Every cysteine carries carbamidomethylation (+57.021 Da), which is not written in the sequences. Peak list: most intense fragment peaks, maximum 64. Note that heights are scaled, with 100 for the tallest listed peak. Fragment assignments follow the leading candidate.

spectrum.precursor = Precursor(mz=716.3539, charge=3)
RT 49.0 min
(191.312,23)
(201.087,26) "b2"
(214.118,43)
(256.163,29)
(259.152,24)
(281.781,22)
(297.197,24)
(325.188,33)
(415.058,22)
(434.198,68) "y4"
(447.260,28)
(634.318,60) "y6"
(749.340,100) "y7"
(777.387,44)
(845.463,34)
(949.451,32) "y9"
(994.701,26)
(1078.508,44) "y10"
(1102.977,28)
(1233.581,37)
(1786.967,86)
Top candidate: AELGTQLNELESLDSLGSDR
Est. probability: 90%
PTMs: none; Theoretical neutral mass: 2146.0390 Da; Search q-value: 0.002; Neutral mass: 2146.040 Da; Residues the ladder does not order: A1-E2, L3-L10, S12-L13, S15-L16, G17-R20

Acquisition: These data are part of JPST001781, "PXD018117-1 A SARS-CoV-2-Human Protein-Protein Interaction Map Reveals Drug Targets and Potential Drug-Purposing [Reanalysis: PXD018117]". Digested with trypsin. MS instrument: Q Exactive Plus.